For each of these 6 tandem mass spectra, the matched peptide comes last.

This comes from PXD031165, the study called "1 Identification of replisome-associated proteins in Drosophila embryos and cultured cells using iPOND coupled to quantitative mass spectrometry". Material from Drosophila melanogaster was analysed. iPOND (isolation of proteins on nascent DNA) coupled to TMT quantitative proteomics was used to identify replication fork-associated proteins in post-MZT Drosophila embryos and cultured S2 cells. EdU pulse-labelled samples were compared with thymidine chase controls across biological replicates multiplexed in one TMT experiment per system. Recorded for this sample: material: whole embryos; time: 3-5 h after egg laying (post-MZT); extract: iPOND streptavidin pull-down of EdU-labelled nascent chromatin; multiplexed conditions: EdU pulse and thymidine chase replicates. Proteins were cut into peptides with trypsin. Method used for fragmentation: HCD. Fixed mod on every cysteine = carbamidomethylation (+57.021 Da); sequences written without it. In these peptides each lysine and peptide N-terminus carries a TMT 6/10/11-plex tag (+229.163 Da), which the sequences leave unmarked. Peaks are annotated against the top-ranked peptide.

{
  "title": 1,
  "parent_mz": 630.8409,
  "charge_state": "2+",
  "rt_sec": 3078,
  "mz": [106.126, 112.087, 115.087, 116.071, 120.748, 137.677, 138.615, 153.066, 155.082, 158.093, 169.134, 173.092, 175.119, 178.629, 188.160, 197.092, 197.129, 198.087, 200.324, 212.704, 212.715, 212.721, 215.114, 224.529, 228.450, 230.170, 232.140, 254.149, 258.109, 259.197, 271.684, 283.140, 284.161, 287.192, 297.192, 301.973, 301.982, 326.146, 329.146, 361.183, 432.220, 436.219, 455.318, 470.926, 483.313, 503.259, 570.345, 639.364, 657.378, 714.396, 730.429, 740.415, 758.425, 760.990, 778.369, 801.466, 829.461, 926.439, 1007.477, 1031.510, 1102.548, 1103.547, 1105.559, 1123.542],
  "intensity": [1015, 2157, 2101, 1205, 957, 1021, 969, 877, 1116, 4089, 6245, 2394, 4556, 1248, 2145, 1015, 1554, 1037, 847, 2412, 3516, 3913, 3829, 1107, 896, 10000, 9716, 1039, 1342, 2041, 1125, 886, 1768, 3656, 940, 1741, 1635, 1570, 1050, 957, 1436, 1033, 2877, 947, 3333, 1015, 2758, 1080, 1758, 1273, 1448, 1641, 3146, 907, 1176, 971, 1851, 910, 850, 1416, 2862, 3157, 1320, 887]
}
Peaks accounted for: 175.119: y1; 232.140: y2; 361.183: y3; 432.220: y4; 503.259: y5; 778.369: y8; 287.192: b1; 483.313: b3; 570.345: b4; 657.378: b5; 758.425: b6; 829.461: b7; 158.093: y1-NH3; 215.114: y2-NH3; 639.364: b5-H2O; 740.415: b6-H2O; 259.197: a1; 455.318: a3; 730.429: a6; 801.466: a7; 258.109: int AEG; 284.161: int PVS; 329.146: int AAEG; 112.087: imm. R-NH3; 230.170: whole tag
Shortlist:
  GPVSSTAAEGR (99%)
Chemical formula: C49[13C]4H90N15[15N]O19
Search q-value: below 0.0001
Measured neutral mass: 1259.667 Da

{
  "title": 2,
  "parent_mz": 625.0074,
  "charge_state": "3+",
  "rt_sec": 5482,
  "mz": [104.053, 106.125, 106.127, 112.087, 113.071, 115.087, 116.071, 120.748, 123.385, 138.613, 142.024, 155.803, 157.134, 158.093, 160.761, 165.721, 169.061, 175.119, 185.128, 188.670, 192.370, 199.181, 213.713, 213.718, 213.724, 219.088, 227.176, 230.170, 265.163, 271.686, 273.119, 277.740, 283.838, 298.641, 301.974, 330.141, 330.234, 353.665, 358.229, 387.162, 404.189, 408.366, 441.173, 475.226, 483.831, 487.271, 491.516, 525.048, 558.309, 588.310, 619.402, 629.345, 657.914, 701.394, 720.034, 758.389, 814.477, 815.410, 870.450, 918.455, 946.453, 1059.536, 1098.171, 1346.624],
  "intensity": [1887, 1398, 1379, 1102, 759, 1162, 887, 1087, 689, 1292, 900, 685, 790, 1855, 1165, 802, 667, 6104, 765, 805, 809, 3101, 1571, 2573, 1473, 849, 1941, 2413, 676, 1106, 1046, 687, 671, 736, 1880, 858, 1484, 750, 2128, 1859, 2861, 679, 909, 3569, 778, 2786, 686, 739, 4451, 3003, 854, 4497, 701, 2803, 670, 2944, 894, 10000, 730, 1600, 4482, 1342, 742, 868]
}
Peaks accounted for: 175.119: y1; 404.189: y4; 475.226: y5; 588.310: y6; 701.394: y7; 814.477: y8; 358.229: b1; 487.271: b2; 558.309: b3; 629.345: b4; 758.389: b5; 815.410: b6; 946.453: b7; 1059.536: b8; 158.093: y1-NH3; 273.119: y2-NH3; 330.141: y3-NH3; 387.162: y4-NH3; 330.234: a1; 918.455: a7; 157.134: int LA-CO; 185.128: int LA; 199.181: int LI-CO; 227.176: int LI; 104.053: imm. M; 112.087: imm. R-NH3; 230.170: whole tag
Shortlist:
  QEAAEGMLIILAGGDR (99%)
Chemical formula: C77[13C]4H138N21[15N]O26S
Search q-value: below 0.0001
Measured neutral mass: 1872.000 Da

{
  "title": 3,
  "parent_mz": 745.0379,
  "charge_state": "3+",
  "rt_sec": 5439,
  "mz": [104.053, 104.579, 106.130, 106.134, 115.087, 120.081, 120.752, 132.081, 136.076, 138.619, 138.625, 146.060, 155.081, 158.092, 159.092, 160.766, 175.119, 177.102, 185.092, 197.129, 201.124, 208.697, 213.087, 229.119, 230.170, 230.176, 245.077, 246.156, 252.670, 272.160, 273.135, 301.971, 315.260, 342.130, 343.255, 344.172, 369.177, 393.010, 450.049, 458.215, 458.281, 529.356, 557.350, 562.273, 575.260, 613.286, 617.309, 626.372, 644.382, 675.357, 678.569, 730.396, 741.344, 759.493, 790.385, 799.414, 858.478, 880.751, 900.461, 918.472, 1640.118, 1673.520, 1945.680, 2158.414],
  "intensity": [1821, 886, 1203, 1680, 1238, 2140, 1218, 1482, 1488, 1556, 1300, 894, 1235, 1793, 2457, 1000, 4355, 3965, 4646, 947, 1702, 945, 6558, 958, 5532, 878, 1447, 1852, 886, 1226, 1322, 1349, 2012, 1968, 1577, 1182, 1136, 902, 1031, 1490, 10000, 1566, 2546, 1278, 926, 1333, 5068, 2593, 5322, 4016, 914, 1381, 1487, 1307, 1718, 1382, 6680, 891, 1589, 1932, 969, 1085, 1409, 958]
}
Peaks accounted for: 175.119: y1; 562.273: y4; 675.357: y5; 790.385: y6; 343.255: b1; 458.281: b2; 557.350: b3; 644.382: b4; 858.478: b6; 158.092: y1-NH3; 344.172: y2-NH3; 458.215: y3-NH3; 626.372: b4-H2O; 315.260: a1; 529.356: a3; 342.130: int PDE; 104.053: imm. M; 159.092: imm. W; 230.170: whole tag
Shortlist:
  LDVSVDMPDELDLSNWR (99%)
Chemical formula: C94[13C]4H154N23[15N]O33S
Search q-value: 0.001
Measured neutral mass: 2232.092 Da

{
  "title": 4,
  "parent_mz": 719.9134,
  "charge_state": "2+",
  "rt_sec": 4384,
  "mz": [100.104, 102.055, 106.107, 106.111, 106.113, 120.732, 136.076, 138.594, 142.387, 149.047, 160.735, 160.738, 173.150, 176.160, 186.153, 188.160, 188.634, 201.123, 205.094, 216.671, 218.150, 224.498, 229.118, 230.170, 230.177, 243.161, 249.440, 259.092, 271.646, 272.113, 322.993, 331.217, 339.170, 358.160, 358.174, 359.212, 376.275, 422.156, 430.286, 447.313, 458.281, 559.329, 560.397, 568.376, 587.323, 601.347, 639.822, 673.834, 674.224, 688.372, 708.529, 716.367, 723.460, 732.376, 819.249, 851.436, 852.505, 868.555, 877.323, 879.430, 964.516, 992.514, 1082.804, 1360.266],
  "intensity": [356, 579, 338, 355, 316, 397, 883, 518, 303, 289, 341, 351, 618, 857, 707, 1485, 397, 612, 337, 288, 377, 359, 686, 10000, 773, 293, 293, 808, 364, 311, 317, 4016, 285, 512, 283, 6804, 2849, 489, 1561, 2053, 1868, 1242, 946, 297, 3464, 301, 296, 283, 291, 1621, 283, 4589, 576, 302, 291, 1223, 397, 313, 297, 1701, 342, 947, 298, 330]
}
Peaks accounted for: 376.275: y1; 447.313: y2; 560.397: y3; 723.460: y4; 852.505: y5; 359.212: b1; 458.281: b2; 587.323: b3; 716.367: b4; 879.430: b5; 992.514: b6; 964.516: y6-NH3; 331.217: a1; 430.286: a2; 559.329: a3; 688.372: a4; 851.436: a5; 201.123: int VE-CO; 229.118: int VE; 259.092: int EE; 358.160: int VEE; 422.156: int EEY; 102.055: imm. E; 136.076: imm. Y; 230.170: whole tag
Shortlist:
  EVEEYLAK (99%)
Chemical formula: C60[13C]8H109N11[15N]2O20
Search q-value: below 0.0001
Measured neutral mass: 1437.812 Da

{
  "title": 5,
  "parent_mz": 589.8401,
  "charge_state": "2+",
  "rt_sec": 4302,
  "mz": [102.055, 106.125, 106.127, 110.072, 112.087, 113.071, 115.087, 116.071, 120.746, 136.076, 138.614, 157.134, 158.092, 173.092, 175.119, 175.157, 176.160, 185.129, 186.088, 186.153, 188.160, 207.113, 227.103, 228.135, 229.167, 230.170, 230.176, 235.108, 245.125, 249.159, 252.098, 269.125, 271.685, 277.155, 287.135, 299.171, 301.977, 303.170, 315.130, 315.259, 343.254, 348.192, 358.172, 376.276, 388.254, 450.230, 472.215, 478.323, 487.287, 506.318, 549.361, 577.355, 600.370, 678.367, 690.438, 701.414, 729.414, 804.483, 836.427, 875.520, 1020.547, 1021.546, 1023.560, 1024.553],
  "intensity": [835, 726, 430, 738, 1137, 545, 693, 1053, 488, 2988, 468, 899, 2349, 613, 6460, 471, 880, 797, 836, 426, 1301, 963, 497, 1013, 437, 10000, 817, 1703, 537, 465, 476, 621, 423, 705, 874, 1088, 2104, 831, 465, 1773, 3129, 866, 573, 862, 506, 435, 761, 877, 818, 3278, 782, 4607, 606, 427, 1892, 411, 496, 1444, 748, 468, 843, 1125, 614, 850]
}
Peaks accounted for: 175.119: y1; 245.125: y4++; 836.427: y7; 343.254: b1; 506.318: b2; 577.355: b3; 690.438: b4; 804.483: b5; 875.520: b6; 158.092: y1-NH3; 287.135: y2-NH3; 358.172: y3-NH3; 472.215: y4-NH3; 315.259: a1; 478.323: a2; 549.361: a3; 157.134: int AL-CO; 185.129: int AL; 186.088: int NA; 207.113: int YA-CO; 228.135: int LN; 235.108: int YA; 299.171: int ALN; 315.130: int NAE; 348.192: int YAL; 102.055: imm. E; 112.087: imm. R-NH3; 136.076: imm. Y; 230.170: whole tag
Shortlist:
  LYALNAER (99%)
Chemical formula: C50[13C]4H88N13[15N]O15
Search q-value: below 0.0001
Measured neutral mass: 1177.666 Da

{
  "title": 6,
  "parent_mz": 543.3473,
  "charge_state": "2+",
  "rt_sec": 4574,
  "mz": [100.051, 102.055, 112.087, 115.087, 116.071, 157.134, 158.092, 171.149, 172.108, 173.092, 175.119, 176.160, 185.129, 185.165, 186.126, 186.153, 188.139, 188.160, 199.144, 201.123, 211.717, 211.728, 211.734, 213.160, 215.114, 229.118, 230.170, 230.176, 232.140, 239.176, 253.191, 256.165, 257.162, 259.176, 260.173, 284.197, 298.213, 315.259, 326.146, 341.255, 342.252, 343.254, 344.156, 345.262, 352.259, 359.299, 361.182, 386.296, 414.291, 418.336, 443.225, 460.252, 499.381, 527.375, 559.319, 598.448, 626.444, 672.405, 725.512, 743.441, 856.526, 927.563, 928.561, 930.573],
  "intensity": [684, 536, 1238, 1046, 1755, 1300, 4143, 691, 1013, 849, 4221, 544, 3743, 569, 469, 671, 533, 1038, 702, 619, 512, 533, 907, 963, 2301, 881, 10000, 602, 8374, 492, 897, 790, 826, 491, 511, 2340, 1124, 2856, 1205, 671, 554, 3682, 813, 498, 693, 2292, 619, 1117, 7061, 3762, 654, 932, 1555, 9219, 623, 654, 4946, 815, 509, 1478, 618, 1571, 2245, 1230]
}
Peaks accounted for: 175.119: y1; 232.140: y2; 361.182: y3; 460.252: y4; 559.319: y5; 672.405: y6; 743.441: y7; 343.254: b1; 414.291: b2; 527.375: b3; 626.444: b4; 725.512: b5; 158.092: y1-NH3; 215.114: y2-NH3; 344.156: y3-NH3; 443.225: y4-NH3; 315.259: a1; 386.296: a2; 499.381: a3; 598.448: a4; 157.134: int AL-CO; 171.149: int VV-CO; 185.129: int AL; 185.165: int LV-CO; 199.144: int VV; 201.123: int VE-CO; 213.160: int LV; 229.118: int VE; 284.197: int ALV; 102.055: imm. E; 112.087: imm. R-NH3; 230.170: whole tag
Shortlist:
  LALVVEGR (99%)
Chemical formula: C46[13C]4H89N12[15N]O13
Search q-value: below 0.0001
Measured neutral mass: 1084.680 Da